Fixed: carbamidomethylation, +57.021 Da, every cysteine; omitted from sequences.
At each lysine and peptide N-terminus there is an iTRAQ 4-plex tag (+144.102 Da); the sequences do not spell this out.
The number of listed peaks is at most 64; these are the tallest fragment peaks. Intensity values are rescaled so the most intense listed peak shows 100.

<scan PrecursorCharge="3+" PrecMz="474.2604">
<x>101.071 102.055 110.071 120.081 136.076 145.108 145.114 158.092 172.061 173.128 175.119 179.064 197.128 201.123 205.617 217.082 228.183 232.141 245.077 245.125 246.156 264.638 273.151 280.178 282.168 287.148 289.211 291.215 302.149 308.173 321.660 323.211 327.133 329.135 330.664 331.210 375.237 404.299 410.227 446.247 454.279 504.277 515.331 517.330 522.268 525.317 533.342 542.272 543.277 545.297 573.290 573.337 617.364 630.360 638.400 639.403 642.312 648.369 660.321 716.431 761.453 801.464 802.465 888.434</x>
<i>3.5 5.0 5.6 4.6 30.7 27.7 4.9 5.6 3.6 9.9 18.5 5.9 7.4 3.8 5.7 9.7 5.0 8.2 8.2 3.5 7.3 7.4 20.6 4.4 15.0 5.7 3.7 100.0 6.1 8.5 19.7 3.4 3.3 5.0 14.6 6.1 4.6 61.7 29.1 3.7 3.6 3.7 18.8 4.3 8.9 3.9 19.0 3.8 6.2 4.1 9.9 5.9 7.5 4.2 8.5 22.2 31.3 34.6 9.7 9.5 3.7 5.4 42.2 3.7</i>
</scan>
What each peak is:
101.071  imm. Q
102.055  imm. E
110.071  imm. H
136.076  imm. Y
145.108  cleaved tag
173.128  internal-SI-CO
201.123  internal-SI
205.617  b2(2+)
217.082  internal-DE-CO
245.077  internal-DE
282.168  b1
287.148  b3(2+)
291.215  y1
321.660  b4-H2O(2+)
330.664  b4(2+)
404.299  y2
410.227  b2
515.331  y3-H2O
533.342  y3
545.297  a3
573.290  b3
630.360  y4-H2O
642.312  b4-H2O
648.369  y4
660.321  b4
761.453  y5
888.434  b6
Potential peptides: {"HQYSIDELK": 0.99}
Precursor error: -0.6 ppm
Matched intensity: 63%
Bond coverage: 8 of 8
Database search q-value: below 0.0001
Protein: Dynein regulatory complex subunit 3 (Drc3, Q9D5E4)
Species: Mus musculus
Neutral mass: 1419.759 Da
Stretches of unproven order: none

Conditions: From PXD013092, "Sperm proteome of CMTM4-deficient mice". This one is from Mus musculus. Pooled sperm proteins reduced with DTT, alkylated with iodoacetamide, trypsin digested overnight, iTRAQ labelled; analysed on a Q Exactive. Sample conditions: material: sperm; itraq mix: Cmtm4 knockout and wild type. The digest was prepared with trypsin. The experiment used Q Exactive as its mass spectrometer.